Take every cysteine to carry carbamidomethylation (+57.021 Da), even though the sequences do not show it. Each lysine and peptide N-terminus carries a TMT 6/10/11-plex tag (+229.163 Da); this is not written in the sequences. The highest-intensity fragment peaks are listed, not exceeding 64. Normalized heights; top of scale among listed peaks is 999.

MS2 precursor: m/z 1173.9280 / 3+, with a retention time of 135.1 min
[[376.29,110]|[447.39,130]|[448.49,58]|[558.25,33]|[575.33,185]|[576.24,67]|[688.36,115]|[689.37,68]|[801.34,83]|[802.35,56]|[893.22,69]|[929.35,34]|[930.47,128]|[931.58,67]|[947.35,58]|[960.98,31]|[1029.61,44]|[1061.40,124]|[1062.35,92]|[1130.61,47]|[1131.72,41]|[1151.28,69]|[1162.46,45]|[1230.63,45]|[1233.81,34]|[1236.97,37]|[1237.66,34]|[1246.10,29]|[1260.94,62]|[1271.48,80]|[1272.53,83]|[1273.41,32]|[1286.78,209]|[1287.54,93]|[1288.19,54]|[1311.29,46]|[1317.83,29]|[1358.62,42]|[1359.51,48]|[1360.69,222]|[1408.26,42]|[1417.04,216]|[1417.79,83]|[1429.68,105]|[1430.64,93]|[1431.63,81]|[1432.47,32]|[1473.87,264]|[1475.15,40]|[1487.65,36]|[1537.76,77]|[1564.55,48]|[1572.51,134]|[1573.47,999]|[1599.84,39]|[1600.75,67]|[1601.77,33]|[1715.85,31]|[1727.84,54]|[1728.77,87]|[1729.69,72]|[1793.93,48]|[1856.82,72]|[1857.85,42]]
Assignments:
ion	m/z
y1+ +K	376.29
y2+ +A	447.39
y3+ +Q	575.33
y4+ +L	688.36
y6+ +EL	930.47
y7+ +V	1029.61
y22++	1286.78
b6+	947.35
b7+ +N	1061.40
b9+ +PL	1271.48
b10+ +S	1358.62
b11+ +A	1429.68
b13+ +GL	1599.84
b14+ +Q	1727.84
b23++	1359.51
b27++	1572.51
y3-NH3+	558.25
b6-H2O+	929.35
b5-H2O+ or y5+	801.34
y3+ 13C	576.24
y4+ 13C	689.37
y6+ 13C	931.58
b7+ 13C	1062.35
b11+ 13C	1430.64
Top candidate: CDQDAQNPLSAGLQGACLMETVELLQAK isolated at M+1 (possible, 60%); CDQDAQN(+0.98)PLSAGLQGACLMETVELLQAK (unlikely, 10%); CDQDAQNPLSAGLQ(+0.98)GACLMETVELLQAK (unlikely, 5%)
Observed mass: 3518.762 Da (M+1 peak)

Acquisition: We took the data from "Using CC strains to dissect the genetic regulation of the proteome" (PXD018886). The sample derives from Mus musculus. Recorded for this sample: material: liver; strain: Collaborative Cross inbred strains (mixed); mixed: 10 Collaborative Cross mice of both sexes plus pooled reference channel. The proteins had been digested by trypsin. Which instrument and fragmentation? Orbitrap Fusion Lumos and CID. Fragment tolerance: 0.5 m/z.